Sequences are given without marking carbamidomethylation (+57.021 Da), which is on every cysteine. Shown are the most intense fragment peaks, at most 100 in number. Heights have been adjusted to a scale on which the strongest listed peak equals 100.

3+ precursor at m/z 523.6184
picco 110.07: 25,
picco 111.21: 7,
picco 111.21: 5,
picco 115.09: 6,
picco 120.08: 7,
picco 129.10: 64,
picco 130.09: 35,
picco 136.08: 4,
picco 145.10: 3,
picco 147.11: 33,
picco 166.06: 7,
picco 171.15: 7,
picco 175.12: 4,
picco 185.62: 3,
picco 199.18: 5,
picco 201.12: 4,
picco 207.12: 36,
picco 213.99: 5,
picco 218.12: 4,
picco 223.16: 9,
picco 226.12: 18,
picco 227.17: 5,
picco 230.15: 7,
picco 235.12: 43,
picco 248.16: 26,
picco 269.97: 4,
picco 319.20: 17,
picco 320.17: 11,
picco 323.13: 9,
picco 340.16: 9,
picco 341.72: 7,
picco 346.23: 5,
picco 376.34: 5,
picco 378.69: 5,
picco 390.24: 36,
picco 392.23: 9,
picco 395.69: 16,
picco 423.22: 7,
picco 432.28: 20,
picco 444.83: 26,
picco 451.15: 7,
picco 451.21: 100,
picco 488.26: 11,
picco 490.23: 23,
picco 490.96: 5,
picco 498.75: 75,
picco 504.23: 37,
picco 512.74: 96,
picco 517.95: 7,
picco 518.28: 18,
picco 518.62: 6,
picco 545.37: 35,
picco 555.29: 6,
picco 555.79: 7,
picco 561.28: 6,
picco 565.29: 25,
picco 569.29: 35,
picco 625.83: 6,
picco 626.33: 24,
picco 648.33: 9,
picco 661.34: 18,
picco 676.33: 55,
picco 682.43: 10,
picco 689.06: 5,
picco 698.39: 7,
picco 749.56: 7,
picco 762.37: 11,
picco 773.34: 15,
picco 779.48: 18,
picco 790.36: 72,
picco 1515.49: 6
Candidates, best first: {"RYMPQNPHIIATK": "99%"}
Precursor error: +2.6 ppm
Protein: Histone-binding protein RBBP7 (RBBP7, Q16576)
Residues: 130-142
Protein's organism: Homo sapiens
Neutral mass: 1567.833 Da
Ion assignments: y1 147.11 | y2 248.16 | y3 319.20 | y4 432.28 | y5 545.37 | y6 682.43 | y6(2+) 341.72 | y7 779.48 | y7(2+) 390.24 | b2 320.17 | b3 451.21 | b5 676.33 | b6 790.36 | b6(2+) 395.69 | b8(2+) 512.74 | b9(2+) 569.29 | b10(2+) 625.83 | b11(2+) 661.34 | y1-H2O 129.10 | y1-NH3 130.09 | y2-H2O 230.15 | b6-NH3 773.34 | b8-NH3(2+) 504.23 | a3 423.22 | a5 648.33 | a6 762.37 | parent-NH3(3+) 517.95 | II-CO internal 199.18 | PH-CO internal 207.12 | PQ internal 226.12 | II internal 227.17 | PH internal 235.12 | PQN internal 340.16 | imm H 110.07 | imm Y 136.08

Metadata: Species of origin: Homo sapiens. Fragmentation = HCD.